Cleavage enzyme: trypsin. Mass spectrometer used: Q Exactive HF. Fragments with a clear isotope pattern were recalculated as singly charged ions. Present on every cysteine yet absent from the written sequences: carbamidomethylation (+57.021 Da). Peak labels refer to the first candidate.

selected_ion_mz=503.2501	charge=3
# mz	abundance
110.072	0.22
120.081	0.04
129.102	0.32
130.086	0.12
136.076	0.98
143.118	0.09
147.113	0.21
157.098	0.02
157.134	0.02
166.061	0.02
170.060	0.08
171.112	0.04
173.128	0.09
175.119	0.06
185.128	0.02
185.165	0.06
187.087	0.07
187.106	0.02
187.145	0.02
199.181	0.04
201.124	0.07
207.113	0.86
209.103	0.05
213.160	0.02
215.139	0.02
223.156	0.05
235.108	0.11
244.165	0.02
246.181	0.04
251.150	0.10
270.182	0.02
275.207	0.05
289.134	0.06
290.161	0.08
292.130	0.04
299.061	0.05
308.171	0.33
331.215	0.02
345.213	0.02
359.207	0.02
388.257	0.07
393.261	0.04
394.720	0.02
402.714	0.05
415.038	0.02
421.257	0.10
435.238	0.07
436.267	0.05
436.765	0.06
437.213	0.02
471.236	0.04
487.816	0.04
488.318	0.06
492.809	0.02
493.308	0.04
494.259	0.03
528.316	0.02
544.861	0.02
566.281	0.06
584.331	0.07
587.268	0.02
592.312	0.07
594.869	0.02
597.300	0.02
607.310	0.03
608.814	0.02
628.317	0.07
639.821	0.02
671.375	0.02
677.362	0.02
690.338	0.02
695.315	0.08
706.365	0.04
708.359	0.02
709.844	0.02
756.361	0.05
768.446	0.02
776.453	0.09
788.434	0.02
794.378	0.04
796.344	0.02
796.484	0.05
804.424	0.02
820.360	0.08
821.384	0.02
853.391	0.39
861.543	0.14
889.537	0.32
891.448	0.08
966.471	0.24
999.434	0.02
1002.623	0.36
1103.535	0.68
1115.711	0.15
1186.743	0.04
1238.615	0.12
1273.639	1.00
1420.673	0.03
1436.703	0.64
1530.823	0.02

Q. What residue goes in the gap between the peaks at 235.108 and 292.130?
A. A difference of 57.022 is observed; it matches glycine (G), residue mass 57.021.

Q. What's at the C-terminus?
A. Lysine, symbol K.

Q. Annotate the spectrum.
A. 147.113 (y(1)) | 275.207 (y(2)) | 435.238 (y(3)) | 566.281 (y(4)) | 695.315 (y(5)) | 853.391 (y(7)) | 966.471 (y(8)) | 1103.535 (y(9)) | 608.814 (y(10)++) | 1273.639 (y(11)) | 1436.703 (y(12)) | 235.108 (b(2)) | 292.130 (b(3)) | 129.102 (y(1)-H2O) | 130.086 (y(1)-NH3) | 628.317 (y(11)-H2O++) | 709.844 (y(12)-H2O++) | 207.113 (a(2)) | 143.118 (int GI-CO) | 171.112 (int GI) | 223.156 (int IH-CO) | 251.150 (int IH) | 289.134 (int CK) | 308.171 (int GIH) | 421.257 (int GIHL) | 471.236 (int YGIH) | 110.072 (imm H) | 136.076 (imm Y)

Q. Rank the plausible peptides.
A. AYGIHLGTEMCKK (very high)